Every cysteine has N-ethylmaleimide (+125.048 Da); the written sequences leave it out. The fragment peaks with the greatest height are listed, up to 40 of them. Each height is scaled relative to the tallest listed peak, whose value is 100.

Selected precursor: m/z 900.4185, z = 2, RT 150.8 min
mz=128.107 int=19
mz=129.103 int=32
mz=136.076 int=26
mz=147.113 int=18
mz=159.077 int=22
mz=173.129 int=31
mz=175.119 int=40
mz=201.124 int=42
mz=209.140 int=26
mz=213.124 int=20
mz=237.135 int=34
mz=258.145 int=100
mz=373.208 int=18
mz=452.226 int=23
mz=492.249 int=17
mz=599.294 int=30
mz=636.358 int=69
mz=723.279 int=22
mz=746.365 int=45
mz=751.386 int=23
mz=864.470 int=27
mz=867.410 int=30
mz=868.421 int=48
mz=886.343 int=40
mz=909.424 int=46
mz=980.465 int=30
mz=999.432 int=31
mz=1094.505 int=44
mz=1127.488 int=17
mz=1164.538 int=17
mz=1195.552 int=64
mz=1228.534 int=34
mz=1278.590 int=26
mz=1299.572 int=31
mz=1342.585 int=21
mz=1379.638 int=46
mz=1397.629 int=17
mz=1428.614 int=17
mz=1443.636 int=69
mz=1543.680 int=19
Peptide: TGVVTM(+15.99)TNAYFFYNR, 0.90
PTMs: oxidation on M6 | Precursor mass error: -6.9 ppm | Backbone bonds with an ion: 12 of 14 | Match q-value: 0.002 | Order not fixed by the main ion series: T1-G2, Y13-N14
Assignments: 175.119 y1; 452.226 y3; 599.294 y4; 746.365 y5; 909.424 y6; 980.465 y7; 1094.505 y8; 1195.552 y9; 1342.585 y10; 1443.636 y11; 159.077 b2; 258.145 b3; 1278.590 y10-CH4SO; 1379.638 y11-CH4SO; 868.421 prec-CH4SO++; 136.076 immonium Y
Apparently also in the isolation window: SLATEATQLYCM(+15.99)NSK, 2+, precursor 900.91. Ions: 147.113 y1; 201.124 b2; 373.208 b4; 723.279 y5; 886.343 y6; 999.432 y7; 1127.488 y8; 1228.534 y9; 1299.572 y10; 1428.614 y11

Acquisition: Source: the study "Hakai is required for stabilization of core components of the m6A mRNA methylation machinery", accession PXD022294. The sample analysed here came from Drosophila melanogaster. Recorded for this sample: strain: S2R+; material: cells; genotype: control knockdown (lacZ dsRNA). The enzyme used for digestion was trypsin. The instrument was Q Exactive Plus, and the fragmentation method was HCD.